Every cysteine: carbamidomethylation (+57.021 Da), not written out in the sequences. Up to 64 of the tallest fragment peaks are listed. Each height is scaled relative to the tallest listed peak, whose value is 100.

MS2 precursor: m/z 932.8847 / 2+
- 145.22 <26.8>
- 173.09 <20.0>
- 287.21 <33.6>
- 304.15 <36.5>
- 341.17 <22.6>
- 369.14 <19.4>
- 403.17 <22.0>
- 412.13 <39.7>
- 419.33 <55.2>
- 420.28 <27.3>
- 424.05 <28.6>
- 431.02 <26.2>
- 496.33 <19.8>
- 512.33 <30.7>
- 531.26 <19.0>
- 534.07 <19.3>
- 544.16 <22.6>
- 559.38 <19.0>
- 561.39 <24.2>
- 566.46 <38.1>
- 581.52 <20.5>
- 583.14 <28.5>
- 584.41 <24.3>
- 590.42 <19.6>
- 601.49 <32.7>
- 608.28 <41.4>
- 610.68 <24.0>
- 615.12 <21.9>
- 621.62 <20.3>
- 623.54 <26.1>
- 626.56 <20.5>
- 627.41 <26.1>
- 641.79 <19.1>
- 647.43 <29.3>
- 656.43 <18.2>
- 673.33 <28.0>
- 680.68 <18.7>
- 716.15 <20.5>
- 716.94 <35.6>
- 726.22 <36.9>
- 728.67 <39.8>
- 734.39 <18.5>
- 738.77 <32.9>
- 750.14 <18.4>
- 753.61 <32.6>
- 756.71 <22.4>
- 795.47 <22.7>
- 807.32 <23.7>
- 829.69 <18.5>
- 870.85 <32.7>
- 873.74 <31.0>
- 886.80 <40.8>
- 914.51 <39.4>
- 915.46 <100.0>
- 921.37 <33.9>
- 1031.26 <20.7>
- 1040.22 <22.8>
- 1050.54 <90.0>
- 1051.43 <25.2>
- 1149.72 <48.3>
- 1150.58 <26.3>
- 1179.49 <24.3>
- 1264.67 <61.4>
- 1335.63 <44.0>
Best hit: TANGDAADVENCEVDER
ID confidence: near certain, 99%
Formula: C71H113N23O34S | Error: +0.4 ppm | Bond coverage: 11 of 16 | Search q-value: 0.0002 | Neutral mass: 1863.755 Da
What each peak is:
- 145.22 <26.8> <a2>
- 173.09 <20.0> <b2>
- 287.21 <33.6> <b3>
- 304.15 <36.5> <y2>
- 341.17 <22.6> <?>
- 369.14 <19.4> <?>
- 403.17 <22.0> <?>
- 412.13 <39.7> <?>
- 419.33 <55.2> <y3>
- 420.28 <27.3> <?>
- 424.05 <28.6> <?>
- 431.02 <26.2> <?>
- 496.33 <19.8> <?>
- 512.33 <30.7> <b6-H2O>
- 531.26 <19.0> <?>
- 534.07 <19.3> <?>
- 544.16 <22.6> <?>
- 559.38 <19.0> <?>
- 561.39 <24.2> <?>
- 566.46 <38.1> <?>
- 581.52 <20.5> <?>
- 583.14 <28.5> <?>
- 584.41 <24.3> <b7-NH3>
- 590.42 <19.6> <?>
- 601.49 <32.7> <b7>
- 608.28 <41.4> <?>
- 610.68 <24.0> <?>
- 615.12 <21.9> <?>
- 621.62 <20.3> <?>
- 623.54 <26.1> <?>
- 626.56 <20.5> <?>
- 627.41 <26.1> <?>
- 641.79 <19.1> <?>
- 647.43 <29.3> <y5>
- 656.43 <18.2> <?>
- 673.33 <28.0> <?>
- 680.68 <18.7> <?>
- 716.15 <20.5> <?>
- 716.94 <35.6> <?>
- 726.22 <36.9> <?>
- 728.67 <39.8> <?>
- 734.39 <18.5> <?>
- 738.77 <32.9> <?>
- 750.14 <18.4> <?>
- 753.61 <32.6> <?>
- 756.71 <22.4> <?>
- 795.47 <22.7> <?>
- 807.32 <23.7> <y6>
- 829.69 <18.5> <?>
- 870.85 <32.7> <?>
- 873.74 <31.0> <?>
- 886.80 <40.8> <?>
- 914.51 <39.4> <?>
- 915.46 <100.0> <?>
- 921.37 <33.9> <y7>
- 1031.26 <20.7> <?>
- 1040.22 <22.8> <?>
- 1050.54 <90.0> <y8>
- 1051.43 <25.2> <y8+i>
- 1149.72 <48.3> <y9>
- 1150.58 <26.3> <y9+i>
- 1179.49 <24.3> <?>
- 1264.67 <61.4> <y10>
- 1335.63 <44.0> <y11>

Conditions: Taxonomy: Methylorubrum extorquens PA1. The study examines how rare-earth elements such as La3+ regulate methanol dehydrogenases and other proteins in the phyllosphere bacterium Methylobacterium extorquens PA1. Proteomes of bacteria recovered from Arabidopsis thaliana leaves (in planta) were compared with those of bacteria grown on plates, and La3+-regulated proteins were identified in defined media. The sample: strain: PA1; material: bacterial cells. Proteolysis: trypsin. Mass spectrometer Orbitrap Fusion, fragmentation HCD. Fragment masses are of low resolution, good to about 0.5 m/z.